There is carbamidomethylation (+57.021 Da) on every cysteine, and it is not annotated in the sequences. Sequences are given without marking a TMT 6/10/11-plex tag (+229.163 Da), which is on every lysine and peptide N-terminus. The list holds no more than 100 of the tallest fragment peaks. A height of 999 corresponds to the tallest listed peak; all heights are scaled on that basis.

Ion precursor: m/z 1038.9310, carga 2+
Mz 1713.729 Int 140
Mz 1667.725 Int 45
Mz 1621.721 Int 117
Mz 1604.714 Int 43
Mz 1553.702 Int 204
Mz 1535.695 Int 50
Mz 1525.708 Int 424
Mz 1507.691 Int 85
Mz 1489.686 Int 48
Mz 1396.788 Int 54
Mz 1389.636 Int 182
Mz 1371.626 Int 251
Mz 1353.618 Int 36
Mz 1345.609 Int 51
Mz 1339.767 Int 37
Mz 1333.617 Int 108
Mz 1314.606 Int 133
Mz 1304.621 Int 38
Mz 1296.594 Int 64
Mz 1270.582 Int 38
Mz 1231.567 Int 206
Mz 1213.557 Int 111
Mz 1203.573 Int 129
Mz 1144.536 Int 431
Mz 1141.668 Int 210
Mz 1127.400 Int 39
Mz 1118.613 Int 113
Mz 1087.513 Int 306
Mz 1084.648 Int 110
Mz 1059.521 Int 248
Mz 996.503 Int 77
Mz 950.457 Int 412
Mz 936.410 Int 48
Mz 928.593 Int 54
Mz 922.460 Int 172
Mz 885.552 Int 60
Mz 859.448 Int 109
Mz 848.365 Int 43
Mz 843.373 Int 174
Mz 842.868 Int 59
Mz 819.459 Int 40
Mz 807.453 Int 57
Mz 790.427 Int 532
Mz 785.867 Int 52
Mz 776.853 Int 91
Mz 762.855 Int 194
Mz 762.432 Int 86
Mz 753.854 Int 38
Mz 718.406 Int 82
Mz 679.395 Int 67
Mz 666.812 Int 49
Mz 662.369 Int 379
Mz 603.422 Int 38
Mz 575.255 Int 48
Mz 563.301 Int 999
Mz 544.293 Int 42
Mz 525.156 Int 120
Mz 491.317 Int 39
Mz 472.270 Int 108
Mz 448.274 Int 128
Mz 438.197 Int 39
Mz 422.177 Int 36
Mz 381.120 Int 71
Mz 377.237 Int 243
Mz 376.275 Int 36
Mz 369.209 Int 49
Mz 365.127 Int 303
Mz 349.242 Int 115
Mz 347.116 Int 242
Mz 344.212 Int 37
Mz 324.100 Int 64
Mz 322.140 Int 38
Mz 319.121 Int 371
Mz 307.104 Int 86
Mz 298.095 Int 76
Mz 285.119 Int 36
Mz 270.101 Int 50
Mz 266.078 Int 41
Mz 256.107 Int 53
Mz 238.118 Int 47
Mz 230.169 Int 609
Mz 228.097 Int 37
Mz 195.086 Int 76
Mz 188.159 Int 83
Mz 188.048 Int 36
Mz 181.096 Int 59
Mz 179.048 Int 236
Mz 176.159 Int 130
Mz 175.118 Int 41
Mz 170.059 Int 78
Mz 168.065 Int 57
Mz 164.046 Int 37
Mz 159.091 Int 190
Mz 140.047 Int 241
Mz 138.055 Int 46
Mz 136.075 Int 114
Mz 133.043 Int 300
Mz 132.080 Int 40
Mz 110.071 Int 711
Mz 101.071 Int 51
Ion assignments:
- y1 +C, 179.048
- y2 +W, 365.127
- y3 +C, 525.156
- y9, 1127.400
- b1 +F, 377.237
- b2 +A, 448.274
- b3 +D, 563.301
- b4 +V, 662.369
- b5 +Q, 790.427
- b6 +C, 950.457
- b7 +H, 1087.513
- b8 +G, 1144.536
- b9 +S, 1231.567
- b10^2 +T, 666.812
- b11 +G, 1389.636
- b12^2 +Y, 776.853
- y2-H2O, 347.116
- b9-H2O, 1213.557
- b10-H2O, 1314.606
- b11-H2O, 1371.626
- a1, 349.242
- a5, 762.432
- a6, 922.460
- a7, 1059.521
- a9, 1203.573
- int(HG), 195.086
- int(CH-CO), 270.101
- int(CH), 298.095
- int(TGY), 322.140
- int(YC), 324.100
- int(GYC), 381.120
- immonium Q, 101.071
- immonium H, 110.071
- immonium C(cam), 133.043
- immonium Y, 136.075
- immonium W, 159.091
- cleaved tag, 230.169
Likeliest peptide: FADVQCHGSTGYCWC
Confidence in the match: secure, 99%
Mods: only the fixed ones | Elemental formula: C86[13C]4H126N23[15N]O27S3 | Calculated mass: 2075.8491 Da | Mass error: -0.8 ppm | Matched intensity: 62% | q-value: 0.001 | Protein: Thyroglobulin type-1 domain-containing protein (NEMVEDRAFT_v1g113598, A7SCV6) | Residues: 86-100 | Species: Nematostella vectensis | Neutral mass: 2075.847 Da | Specificity: one end was not made by the enzyme | Order taken from the database: none

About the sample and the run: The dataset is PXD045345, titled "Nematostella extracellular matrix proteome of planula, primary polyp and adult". The biological source of the sample is Nematostella vectensis. The sample: material: decellularized mesoglea (extracellular matrix). Digestion: trypsin. Note that the instrument was Q Exactive.